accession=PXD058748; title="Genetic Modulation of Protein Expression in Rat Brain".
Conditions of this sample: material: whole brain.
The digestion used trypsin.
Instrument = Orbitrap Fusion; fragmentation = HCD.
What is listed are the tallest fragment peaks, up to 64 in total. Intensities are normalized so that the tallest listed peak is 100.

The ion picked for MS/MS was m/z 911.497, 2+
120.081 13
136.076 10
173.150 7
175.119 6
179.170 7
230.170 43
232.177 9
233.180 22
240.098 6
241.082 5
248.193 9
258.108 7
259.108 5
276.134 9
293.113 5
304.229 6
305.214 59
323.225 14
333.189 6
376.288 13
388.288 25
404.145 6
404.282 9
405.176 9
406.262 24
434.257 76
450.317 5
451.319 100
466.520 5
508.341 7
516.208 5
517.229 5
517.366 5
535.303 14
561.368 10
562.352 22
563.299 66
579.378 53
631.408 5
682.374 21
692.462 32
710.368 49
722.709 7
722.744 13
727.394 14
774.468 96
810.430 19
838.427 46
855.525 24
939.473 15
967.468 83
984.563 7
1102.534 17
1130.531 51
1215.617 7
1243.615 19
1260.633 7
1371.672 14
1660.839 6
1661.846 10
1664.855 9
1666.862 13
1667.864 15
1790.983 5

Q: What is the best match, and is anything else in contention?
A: [+304.2071]-EEFQEYLQK[+304.2071]
Estimated probability: 99%

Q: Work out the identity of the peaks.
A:
- imm(F), 120.081
- imm(Y), 136.076
- int(QE-H2O), 240.098
- int(QE), 258.108
- int(FQ), 276.134
- int(EY), 293.113
- intact tag, 305.214
- int(EFQ), 405.176
- a1, 406.262
- b1, 434.257
- y1, 451.319
- a2, 535.303
- y2-H2O, 561.368
- y2-NH3, 562.352
- b2, 563.299
- y2, 579.378
- a3, 682.374
- y3, 692.462
- b3, 710.368
- a4, 810.430
- b4, 838.427
- y4, 855.525
- a5, 939.473
- b5, 967.468
- y5, 984.563
- a6, 1102.534
- b6, 1130.531
- a7, 1215.617
- b7, 1243.615
- b8, 1371.672

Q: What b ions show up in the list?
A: b1, b2, b3, b4, b5, b6, b7 and b8.